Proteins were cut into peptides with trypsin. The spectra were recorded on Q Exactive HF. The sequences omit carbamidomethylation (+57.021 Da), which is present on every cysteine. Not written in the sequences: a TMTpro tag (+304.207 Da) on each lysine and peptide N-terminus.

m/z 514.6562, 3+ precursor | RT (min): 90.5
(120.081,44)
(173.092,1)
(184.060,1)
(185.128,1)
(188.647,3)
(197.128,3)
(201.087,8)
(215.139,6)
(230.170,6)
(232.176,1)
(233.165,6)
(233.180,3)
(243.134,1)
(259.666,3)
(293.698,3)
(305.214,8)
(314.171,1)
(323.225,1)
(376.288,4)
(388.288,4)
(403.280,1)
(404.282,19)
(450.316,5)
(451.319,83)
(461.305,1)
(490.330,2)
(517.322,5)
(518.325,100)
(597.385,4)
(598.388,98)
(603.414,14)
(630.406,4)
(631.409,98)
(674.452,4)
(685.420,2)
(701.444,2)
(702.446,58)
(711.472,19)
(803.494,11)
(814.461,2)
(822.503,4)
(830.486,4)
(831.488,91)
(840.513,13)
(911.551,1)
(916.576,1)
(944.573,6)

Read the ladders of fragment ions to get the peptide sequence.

With m/z 514.6562 and charge 3+, the precursor has a neutral mass of 1540.947 Da.

y-ion series, C-terminus onward, starting at 19.018 (water plus a proton):
y1 451.319: +432.301 = K(+304.21)
y2 598.388: +147.069 = F
y3 711.472: +113.084 = L/I
y4 840.513: +129.041 = E
y5 911.551: +71.038 = A
Step from the last y ion to MH+: 630.40 = an unassigned stretch

b-ion series, N-terminus onward, starting at 1.007 (a proton):
b1 404.282: +403.275 = V with the terminal +304.21
b2 518.325: +114.043 = N
b3 631.409: +113.084 = L/I
b4 702.446: +71.037 = A
b5 831.488: +129.042 = E
b6 944.573: +113.085 = L/I
Between the last b ion and the whole peptide (MH+ - H2O): 579.37 = a mass that would fit F + K(+304.21)

Record: peptide VNLAELFK, matched; mass 1540.947 Da, calculated. The masses do not tell L from I, so that choice is not read from the ladders.

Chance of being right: 99%
What each peak is:
120.081 → immonium F
173.092 → internal AE-CO
185.128 → internal LA
201.087 → internal AE
215.139 → internal EL-CO
243.134 → internal EL
305.214 → whole tag
314.171 → internal LAE
376.288 → a1
404.282 → b1
451.319 → y1
490.330 → a2
518.325 → b2
598.388 → y2
603.414 → a3
631.409 → b3
674.452 → a4
685.420 → b4-NH3
702.446 → b4
711.472 → y3
803.494 → a5
814.461 → b5-NH3
822.503 → y4-H2O
831.488 → b5
840.513 → y4
911.551 → y5
916.576 → a6
944.573 → b6